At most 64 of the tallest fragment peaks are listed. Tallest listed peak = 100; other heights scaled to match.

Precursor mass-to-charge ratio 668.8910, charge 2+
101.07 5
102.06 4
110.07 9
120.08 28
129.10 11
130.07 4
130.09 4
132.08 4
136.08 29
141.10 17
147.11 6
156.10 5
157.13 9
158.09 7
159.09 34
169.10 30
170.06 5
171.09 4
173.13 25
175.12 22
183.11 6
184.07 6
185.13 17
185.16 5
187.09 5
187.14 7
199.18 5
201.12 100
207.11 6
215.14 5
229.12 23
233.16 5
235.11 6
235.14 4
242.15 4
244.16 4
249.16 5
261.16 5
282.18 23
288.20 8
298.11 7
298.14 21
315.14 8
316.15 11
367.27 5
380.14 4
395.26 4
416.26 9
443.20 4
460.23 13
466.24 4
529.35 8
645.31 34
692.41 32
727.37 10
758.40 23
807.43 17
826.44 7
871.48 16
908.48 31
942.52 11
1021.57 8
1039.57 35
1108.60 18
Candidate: LAIPALLGQPMGR
P(correct): 99%
Mods: none; Formula: C60H105N17O15S; Calculated monoisotopic mass: 1335.7697 Da; Explained intensity: 27%; Backbone bonds with an ion: 8 of 12; Protein match: ATP-dependent RNA helicase mrh4, mitochondrial (drh-15, Q7SBR1); Neutral mass: 1335.767 Da; Order taken from the database: L1-A2, G8-Q9, P10-G12
Assignments: 175.12 [y1 +R], 460.23 [y4 +PMG], 645.31 [y6 +GQ], 758.40 [y7 +L], 871.48 [y8 +L], 942.52 [y9 +A], 1039.57 [y10 +P], 185.13 [b2 +LA], 395.26 [b4 +IP], 158.09 [y1-NH3], 443.20 [y4-NH3], 157.13 [a2], 367.27 [a4], 282.18 [internal-AIP], 101.07 [immonium Q]

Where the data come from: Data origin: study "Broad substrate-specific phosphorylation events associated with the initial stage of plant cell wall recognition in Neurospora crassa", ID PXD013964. This one is from Neurospora crassa. Sample details: strain: FGSC 2489; genotype: wild type; medium: Vogel's salts, pre-grown on 2% sucrose; treatment: glucomannodextrins; dose: 2 mM; time: 2 minute. Enzyme: trypsin. Tandem mass spectra were obtained on Q Exactive.